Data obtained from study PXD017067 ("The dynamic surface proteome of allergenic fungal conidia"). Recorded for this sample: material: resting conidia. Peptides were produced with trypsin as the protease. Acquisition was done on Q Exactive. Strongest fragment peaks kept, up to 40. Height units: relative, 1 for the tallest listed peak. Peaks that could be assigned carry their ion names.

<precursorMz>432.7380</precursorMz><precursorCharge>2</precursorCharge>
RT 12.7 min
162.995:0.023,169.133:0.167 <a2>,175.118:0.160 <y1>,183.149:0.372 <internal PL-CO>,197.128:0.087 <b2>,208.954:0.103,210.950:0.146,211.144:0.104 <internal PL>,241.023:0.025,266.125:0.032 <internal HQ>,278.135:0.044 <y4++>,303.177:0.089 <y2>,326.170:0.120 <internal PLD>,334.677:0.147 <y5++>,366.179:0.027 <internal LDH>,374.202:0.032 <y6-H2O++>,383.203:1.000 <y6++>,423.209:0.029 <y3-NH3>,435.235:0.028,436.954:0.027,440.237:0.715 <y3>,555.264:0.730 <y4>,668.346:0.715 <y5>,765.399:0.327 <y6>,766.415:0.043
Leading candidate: VPLDHQR, 99%
Molecular formula: C37H61N13O11 | Theoretical neutral mass: 863.4613 Da | Precursor error: +0.1 ppm | Matched intensity: 93% | Cleavages seen: 6 of 6 | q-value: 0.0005 | From protein: Multicopper oxidase abr1 (abr1, Q4WZB4) | Observed mass: 863.461 Da